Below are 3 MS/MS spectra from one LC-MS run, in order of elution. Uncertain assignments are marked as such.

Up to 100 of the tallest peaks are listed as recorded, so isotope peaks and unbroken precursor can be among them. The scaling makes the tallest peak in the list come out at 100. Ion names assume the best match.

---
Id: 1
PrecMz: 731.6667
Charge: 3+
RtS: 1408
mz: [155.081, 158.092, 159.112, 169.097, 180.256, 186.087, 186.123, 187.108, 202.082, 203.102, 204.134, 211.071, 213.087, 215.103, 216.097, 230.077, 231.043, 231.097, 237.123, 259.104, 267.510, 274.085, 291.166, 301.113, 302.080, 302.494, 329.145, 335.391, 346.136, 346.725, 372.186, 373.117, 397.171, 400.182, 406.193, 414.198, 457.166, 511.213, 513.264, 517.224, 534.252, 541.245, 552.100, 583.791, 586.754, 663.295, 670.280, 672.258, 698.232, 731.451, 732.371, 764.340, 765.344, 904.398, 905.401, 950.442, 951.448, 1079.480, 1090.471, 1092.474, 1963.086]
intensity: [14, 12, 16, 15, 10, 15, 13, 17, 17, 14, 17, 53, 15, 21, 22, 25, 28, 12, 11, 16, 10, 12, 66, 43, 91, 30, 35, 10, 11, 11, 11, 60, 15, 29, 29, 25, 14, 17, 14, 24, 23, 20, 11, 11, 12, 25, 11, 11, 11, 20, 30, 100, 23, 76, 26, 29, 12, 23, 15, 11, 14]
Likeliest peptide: no reliable match

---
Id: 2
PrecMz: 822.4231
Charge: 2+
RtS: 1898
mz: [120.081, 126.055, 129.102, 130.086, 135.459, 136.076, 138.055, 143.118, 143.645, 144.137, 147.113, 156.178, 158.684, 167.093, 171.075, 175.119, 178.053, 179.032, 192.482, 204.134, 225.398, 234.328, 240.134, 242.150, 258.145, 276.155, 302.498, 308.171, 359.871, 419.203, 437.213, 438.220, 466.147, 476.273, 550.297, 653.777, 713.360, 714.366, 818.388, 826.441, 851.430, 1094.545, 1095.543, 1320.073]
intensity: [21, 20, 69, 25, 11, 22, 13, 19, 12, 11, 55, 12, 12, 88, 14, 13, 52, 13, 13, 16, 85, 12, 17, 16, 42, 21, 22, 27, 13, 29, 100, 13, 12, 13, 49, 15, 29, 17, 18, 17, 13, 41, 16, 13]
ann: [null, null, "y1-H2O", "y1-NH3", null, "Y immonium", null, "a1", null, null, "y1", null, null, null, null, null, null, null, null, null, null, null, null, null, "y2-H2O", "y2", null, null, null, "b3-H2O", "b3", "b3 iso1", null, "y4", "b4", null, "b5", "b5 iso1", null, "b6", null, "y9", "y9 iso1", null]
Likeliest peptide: [Carbamidomethyl]-LEHLYLNNNSIEK - 0.35; else LEH[Carbamidomethyl]LYLNNNSIEK - 0.30; else LE[Carbamidomethyl]HLYLNNNSIEK - 0.05; else anything else - 0.30
These differ only in where the modification sits.

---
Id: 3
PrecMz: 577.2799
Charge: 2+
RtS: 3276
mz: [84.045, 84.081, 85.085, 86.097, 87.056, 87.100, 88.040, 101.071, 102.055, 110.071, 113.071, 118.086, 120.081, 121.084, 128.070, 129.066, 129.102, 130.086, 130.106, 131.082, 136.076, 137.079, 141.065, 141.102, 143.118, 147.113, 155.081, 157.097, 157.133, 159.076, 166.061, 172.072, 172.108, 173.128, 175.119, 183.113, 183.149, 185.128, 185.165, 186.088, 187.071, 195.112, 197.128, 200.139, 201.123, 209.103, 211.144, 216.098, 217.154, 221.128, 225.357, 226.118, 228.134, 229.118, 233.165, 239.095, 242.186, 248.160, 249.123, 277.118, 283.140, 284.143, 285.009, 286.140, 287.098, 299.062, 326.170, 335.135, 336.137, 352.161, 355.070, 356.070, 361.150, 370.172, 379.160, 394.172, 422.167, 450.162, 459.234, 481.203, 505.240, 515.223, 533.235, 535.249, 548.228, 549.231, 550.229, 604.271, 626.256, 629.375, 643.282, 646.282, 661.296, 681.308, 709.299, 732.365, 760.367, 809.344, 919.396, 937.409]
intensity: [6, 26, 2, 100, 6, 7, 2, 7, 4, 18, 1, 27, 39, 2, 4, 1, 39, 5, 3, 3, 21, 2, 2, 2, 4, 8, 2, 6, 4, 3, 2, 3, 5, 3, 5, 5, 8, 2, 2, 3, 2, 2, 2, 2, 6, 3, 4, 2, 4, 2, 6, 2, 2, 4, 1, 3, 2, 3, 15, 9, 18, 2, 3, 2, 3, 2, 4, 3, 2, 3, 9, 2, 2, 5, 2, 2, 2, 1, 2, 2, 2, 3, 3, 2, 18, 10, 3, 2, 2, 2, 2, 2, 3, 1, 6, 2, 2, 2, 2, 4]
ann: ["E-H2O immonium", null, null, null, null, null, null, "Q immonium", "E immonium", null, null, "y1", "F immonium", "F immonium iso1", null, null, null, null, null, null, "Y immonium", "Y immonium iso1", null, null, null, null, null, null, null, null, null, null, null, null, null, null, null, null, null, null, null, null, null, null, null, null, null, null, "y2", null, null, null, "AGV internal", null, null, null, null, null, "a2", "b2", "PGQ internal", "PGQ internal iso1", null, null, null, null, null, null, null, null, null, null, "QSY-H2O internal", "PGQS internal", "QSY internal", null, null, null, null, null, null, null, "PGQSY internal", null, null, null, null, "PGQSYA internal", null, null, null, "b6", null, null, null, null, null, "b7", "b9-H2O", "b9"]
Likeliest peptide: FEPGQSYAGVV - 0.60; else anything else - 0.40

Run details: The material is from Homo sapiens. Peptides were generated by digestion with trypsin. MS/MS fragmentation: HCD.